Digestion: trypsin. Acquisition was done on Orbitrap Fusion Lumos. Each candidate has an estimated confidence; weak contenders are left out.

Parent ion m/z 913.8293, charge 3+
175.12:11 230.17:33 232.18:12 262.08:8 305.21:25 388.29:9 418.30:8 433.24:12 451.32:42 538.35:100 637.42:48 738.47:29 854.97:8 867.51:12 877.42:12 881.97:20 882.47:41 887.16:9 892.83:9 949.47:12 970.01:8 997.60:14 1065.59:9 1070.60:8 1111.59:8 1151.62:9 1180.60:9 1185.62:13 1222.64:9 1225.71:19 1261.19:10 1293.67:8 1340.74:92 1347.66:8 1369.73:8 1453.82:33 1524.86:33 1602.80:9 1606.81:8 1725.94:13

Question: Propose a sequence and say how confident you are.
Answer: [TMTpro]-K[TMTpro]MEIDDLASNM[Oxidation]ETVSK[TMTpro], probability 0.99

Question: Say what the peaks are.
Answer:
- y2, 538.35
- b6, 1340.74
- y3, 637.42
- y1, 451.32
- b7, 1453.82
- b8, 1524.86
- y4, 738.47
- whole tag, 305.21
- b5, 1225.71
- b3, 997.60
- b10, 1725.94
- y5, 867.51
- y8-CH4SO, 1151.62
- int NM[Oxidation], 262.08

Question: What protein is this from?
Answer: Myosin-4 (Myh4, Q5SX39), residues 1229 to 1244.

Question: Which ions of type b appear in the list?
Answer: b3, b5, b6, b7, b8 and b10.

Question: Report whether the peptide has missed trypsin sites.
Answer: The enzyme failed to cut after K1, giving a count of 1.